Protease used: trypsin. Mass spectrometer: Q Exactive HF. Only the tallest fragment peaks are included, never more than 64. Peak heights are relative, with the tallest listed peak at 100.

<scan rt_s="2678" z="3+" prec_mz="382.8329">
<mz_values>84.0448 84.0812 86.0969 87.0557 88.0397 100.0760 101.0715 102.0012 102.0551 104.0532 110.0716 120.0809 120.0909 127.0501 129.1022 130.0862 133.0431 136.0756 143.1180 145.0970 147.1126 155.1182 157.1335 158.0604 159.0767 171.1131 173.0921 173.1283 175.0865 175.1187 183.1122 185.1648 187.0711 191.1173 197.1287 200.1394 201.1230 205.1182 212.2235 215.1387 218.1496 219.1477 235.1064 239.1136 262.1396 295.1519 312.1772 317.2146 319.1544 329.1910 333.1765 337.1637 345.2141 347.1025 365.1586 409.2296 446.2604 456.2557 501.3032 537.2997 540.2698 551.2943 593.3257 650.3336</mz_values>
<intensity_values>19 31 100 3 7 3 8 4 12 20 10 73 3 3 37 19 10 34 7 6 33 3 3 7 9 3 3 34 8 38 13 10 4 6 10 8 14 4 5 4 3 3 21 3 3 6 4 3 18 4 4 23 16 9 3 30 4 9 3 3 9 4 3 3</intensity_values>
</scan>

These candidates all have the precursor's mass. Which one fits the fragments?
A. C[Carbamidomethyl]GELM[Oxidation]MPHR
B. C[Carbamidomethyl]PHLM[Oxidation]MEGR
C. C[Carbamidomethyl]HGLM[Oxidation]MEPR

A

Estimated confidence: 0.95
What each peak is:
ion	m/z
y1	175.1187
y2	312.1772
y3	409.2296
y3^2+	205.1182
y4	540.2698
b3	347.1025
y2-17	295.1519
a1	133.0431
immonium E-18	84.0448
immonium L/I	86.0969
immonium E	102.0551
immonium M	104.0532
immonium H	110.0716